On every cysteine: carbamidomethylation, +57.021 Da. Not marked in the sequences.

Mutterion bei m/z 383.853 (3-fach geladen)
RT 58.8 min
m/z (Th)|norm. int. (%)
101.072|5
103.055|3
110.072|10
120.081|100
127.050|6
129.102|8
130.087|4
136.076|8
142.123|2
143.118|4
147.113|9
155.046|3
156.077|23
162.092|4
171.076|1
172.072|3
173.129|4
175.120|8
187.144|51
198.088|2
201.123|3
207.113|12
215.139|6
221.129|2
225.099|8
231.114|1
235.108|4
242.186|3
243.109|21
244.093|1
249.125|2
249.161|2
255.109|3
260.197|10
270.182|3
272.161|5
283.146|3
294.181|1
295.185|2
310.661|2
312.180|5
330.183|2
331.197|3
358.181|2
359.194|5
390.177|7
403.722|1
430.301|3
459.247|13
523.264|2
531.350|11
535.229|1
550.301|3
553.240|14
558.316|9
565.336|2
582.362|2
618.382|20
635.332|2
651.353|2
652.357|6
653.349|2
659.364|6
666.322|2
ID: GNGDFTVFHR
Estimated confidence: highly likely, 95%
Mods: none
Monoisotopic mass: 1148.5363 Da
Intensity explained: 34%
Precursor neutral mass: 1148.537 Da
Peptide ends: one end was not made by the enzyme
Peak identities: 175.120 -> y_1, 312.180 -> y_2, 459.247 -> y_3, 558.316 -> y_4, 659.364 -> y_5, 330.183 -> y_5^2+, 403.722 -> y_6^2+, 172.072 -> b_2, 155.046 -> b_2-NH3, 110.072 -> imm. H, 120.081 -> imm. F

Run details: For digestion, trypsin was used. Fragmented by HCD.